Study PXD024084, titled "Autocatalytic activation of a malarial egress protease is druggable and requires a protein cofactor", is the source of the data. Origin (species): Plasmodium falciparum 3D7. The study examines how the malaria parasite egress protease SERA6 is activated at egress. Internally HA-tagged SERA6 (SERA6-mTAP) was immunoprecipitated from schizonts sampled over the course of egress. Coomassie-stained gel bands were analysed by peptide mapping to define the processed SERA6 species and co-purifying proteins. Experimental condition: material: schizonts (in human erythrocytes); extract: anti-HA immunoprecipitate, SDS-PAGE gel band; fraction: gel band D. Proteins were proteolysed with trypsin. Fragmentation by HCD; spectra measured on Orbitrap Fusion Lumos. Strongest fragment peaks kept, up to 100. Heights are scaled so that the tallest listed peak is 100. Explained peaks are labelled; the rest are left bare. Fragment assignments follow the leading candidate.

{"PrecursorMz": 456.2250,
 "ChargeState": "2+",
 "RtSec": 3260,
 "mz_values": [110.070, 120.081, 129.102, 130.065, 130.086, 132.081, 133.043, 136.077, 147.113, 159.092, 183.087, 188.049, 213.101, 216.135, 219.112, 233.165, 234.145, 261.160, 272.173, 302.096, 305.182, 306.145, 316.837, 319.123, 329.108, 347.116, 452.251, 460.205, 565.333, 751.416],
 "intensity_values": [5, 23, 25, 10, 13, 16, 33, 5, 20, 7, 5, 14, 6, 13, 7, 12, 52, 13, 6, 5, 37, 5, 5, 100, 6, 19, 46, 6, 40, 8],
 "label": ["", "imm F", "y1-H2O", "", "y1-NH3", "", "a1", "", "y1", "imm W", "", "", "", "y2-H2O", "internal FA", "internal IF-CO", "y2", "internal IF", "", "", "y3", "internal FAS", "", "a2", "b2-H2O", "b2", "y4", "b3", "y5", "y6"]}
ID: C[Carbamidomethyl]WIFASK [very strong, 99%]
Mods: carbamidomethylation on C1
Mass error: -1.8 ppm
Share of listed intensity explained: 86%
Backbone bonds with an ion: 6 of 6
Cleavage: one end was not made by the enzyme